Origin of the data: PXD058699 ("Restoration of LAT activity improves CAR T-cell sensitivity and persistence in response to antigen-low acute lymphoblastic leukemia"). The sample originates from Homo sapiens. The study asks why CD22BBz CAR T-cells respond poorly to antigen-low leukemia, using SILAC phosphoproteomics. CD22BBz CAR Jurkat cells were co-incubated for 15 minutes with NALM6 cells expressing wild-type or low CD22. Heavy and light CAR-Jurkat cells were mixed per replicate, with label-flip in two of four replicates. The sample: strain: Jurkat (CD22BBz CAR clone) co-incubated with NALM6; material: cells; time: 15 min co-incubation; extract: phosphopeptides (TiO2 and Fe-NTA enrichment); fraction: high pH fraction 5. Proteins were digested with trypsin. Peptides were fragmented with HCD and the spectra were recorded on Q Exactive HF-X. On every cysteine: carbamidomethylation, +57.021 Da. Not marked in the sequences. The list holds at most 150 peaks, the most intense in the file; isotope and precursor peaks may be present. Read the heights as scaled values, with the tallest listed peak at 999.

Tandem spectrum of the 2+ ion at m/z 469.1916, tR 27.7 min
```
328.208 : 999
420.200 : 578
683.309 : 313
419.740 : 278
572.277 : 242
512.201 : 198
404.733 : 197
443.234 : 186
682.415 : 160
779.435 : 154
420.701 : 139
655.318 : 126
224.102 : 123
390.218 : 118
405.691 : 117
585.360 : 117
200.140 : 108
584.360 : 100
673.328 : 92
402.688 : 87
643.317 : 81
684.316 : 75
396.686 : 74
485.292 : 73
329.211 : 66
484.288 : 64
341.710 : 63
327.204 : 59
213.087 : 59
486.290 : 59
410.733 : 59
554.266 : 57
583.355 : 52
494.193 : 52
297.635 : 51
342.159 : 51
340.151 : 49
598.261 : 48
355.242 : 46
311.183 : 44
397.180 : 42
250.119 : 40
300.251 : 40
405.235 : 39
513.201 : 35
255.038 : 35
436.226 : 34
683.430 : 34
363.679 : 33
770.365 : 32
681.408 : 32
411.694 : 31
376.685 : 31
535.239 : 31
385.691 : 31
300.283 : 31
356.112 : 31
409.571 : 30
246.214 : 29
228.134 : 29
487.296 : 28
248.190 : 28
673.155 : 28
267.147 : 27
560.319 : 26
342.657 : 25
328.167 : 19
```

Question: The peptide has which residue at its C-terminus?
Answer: It is arginine (R).

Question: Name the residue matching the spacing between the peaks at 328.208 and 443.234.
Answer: The spacing comes out at 115.026. That corresponds to aspartate (D), residue mass 115.027.

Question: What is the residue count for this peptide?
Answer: 7 residues in total.

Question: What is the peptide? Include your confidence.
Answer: S(ph)PTEDFR(+6) (98%)

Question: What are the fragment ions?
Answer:
- y2, 328.21
- precursor-H3PO4++, 420.20
- y4, 572.28
- b5-H3PO4, 512.20
- y3, 443.23
- precursor-H3PO4++ iso1, 420.70
- y5-H2O, 655.32
- y5, 673.33
- y2 iso1, 329.21
- y4-H2O, 554.27
- y2-NH3, 311.18
- b5-H3PO4 iso1, 513.20
- y6-H2O++, 376.69
- y6++, 385.69

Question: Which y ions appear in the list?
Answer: y2, y3, y4, y5 and y6.

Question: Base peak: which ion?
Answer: The ion at m/z 328.208 is y2, corresponding to the last 2 residues (FR), charge 1+.

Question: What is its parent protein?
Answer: RNA-binding protein 12B (RBM12B, Q8IXT5), residues 638 to 644.

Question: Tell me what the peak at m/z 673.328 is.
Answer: m/z 673.328 = y5; the last 5 residues (TEDFR), charge 1+.